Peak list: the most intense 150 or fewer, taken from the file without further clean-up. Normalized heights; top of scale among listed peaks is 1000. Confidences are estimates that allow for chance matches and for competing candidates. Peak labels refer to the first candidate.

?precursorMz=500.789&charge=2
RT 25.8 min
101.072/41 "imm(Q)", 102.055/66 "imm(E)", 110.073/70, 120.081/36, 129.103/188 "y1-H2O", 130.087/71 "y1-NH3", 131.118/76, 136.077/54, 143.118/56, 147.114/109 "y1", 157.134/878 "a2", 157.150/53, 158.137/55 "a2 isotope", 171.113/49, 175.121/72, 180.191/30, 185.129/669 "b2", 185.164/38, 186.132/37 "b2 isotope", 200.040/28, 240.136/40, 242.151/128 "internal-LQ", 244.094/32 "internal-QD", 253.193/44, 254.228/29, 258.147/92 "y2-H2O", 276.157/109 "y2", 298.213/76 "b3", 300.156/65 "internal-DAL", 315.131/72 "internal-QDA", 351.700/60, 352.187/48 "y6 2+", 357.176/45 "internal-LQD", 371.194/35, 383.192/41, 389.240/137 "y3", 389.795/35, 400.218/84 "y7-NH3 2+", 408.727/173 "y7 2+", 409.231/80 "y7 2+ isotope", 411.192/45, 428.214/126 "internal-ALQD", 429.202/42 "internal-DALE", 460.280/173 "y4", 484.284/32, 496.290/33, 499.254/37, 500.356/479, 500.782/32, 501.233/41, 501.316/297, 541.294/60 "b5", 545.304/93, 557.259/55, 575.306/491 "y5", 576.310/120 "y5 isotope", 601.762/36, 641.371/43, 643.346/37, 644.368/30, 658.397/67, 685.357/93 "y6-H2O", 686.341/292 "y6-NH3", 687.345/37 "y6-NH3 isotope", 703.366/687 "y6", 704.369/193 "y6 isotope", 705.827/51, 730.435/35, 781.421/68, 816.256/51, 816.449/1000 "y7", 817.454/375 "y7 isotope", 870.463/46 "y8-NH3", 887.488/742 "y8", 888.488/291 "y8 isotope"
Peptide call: LALQDALEK - 99%
Formula: C44H77N11O15; Theoretical neutral mass: 999.5601 Da; Intensity explained: 77%; Bonds covered: 8 of 8; Observed mass: 999.563 Da; Termini: one end was not made by the enzyme; Residues the ladder does not order: none

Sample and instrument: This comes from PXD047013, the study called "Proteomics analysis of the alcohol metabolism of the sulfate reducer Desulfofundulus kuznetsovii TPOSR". In terms of species, the sample is from Desulfofundulus sp. TPOSR. Conditions of this sample: strain: TPOSR (DSM 110707); genome: GCF_011393055.1; material: cells; treatment: lactate (20 mM) as electron donor; time: mid-exponential phase. Enzyme: trypsin. How were the spectra acquired? On Orbitrap Exploris 480, using HCD.